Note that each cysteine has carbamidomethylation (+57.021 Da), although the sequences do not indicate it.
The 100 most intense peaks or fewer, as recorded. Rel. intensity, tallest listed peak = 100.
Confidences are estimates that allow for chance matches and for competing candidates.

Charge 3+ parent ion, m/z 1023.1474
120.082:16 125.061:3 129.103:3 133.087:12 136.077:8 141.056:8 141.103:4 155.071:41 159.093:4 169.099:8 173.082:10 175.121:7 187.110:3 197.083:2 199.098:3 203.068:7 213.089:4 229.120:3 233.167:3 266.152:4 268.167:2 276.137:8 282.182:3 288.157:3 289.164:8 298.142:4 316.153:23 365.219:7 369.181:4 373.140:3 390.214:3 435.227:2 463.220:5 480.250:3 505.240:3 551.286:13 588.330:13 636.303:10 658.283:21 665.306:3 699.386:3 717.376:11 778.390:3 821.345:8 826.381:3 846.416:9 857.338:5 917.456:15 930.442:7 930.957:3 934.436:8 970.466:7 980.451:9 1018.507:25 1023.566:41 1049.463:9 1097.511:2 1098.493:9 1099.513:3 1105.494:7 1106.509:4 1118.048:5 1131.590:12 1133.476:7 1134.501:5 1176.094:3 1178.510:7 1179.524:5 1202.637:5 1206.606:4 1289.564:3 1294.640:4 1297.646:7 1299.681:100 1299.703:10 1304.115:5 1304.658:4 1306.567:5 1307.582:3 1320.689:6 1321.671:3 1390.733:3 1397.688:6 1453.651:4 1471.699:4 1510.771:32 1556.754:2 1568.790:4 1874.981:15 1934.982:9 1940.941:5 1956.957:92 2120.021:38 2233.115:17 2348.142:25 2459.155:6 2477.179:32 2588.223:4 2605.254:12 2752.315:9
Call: none found
Precursor neutral mass: 3066.420 Da

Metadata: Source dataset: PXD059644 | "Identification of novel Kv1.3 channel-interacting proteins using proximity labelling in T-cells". Taxon: Homo sapiens. Experimental condition: strain: Jurkat clone E6-1; material: cells; medium: RPMI-1640 with 10% FBS. The enzyme used for digestion was trypsin. Instrument: Q Exactive. The peak lists were processed by MaxQuant, which moves fragments of known charge to their 1+ m/z.